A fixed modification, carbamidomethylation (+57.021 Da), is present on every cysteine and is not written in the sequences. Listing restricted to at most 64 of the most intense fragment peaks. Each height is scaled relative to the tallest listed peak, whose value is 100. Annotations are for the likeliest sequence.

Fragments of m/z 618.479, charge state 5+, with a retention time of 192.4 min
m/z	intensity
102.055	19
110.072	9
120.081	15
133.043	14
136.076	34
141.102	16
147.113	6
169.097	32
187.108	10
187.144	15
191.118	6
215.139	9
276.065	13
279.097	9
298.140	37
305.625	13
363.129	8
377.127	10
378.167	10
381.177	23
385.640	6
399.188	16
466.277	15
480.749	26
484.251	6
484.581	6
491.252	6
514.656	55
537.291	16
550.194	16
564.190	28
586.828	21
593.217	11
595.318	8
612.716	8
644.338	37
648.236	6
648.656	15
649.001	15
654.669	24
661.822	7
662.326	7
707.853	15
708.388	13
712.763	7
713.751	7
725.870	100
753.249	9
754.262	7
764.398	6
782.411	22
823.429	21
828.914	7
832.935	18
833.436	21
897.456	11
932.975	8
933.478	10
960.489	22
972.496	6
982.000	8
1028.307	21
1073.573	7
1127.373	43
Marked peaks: {"147.113": "y1+", "466.277": "y3+", "595.318": "y4+", "823.429": "y6+", "960.489": "y7+", "480.749": "y7++", "1073.573": "y8+", "537.291": "y8++", "586.828": "y9++", "644.338": "y10++", "725.870": "y11++", "484.251": "y11+++", "782.411": "y12++", "832.935": "y13++", "897.456": "y14++", "932.975": "y15++", "654.669": "y16+++", "593.217": "b4+", "753.249": "b5+", "377.127": "b5++", "1028.307": "b7+", "514.656": "b7++", "1127.373": "b8+", "564.190": "b8++", "612.716": "b9++", "648.236": "b10++", "712.763": "b11++", "972.496": "y16-H2O++", "133.043": "a1+", "141.102": "internal-PA-CO", "169.097": "internal-PA", "187.144": "internal-TL-CO", "215.139": "internal-TL", "276.065": "internal-CD", "279.097": "internal-YD", "298.140": "internal-PAE", "378.167": "internal-YDV", "399.188": "internal-PAET", "491.252": "internal-LYDV", "102.055": "imm. E", "110.072": "imm. H", "136.076": "imm. Y", "484.581": "y11+++ 13C", "833.436": "y13++ 13C", "933.478": "y15++ 13C"}
Top hit: CRM[+15.9949]ECCDVPAETLYDVLHDIEYRK (very high, 99%)
Mods: oxidation on M3; Chemical formula: C129H202N36O44S4; Calculated mass: 3087.3558 Da; Share of listed intensity explained: 80%; Protein match: START domain-containing protein 10 (STARD10, Q9Y365); Protein positions: 70-93; Order taken from the database: C1-E4, C6-D7, D19-I20, Y22-R23

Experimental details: The biological material was derived from Homo sapiens. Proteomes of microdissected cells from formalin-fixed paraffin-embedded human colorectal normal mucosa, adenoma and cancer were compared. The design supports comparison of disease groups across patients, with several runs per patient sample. Sample details: material: colorectal tissue, microdissected cells (FFPE); clinical group: adenoma. Protease used: trypsin. Note that fragmentation was by HCD.